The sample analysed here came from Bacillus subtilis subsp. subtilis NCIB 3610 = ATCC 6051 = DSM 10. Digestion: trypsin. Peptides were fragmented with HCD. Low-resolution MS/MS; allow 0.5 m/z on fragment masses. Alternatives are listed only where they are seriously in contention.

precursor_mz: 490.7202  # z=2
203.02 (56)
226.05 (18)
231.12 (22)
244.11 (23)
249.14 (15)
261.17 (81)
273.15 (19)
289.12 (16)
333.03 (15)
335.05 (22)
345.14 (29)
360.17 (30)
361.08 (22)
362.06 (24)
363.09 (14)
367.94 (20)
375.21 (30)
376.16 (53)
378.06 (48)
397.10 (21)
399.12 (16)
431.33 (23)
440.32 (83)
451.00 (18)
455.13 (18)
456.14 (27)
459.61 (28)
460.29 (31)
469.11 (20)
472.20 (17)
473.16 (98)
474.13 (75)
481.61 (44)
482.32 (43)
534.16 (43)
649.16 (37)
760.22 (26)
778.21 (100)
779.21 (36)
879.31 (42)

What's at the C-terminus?
K, lysine.

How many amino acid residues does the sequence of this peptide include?
Length: 8 residues.

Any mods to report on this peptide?
The answer is no.

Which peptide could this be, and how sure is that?
TTEDHSYK
Probability correct: 99%

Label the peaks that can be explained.
778.21 is y(6)+, 440.32 is y(7)++, 203.02 is b(2)+, 481.61 is prec-H2O++, 534.16 is y(4)+, 879.31 is y(7)+, 649.16 is y(5)+, 779.21 is y(6)+ M+1, 760.22 is y(6)-H2O+, 397.10 is y(3)+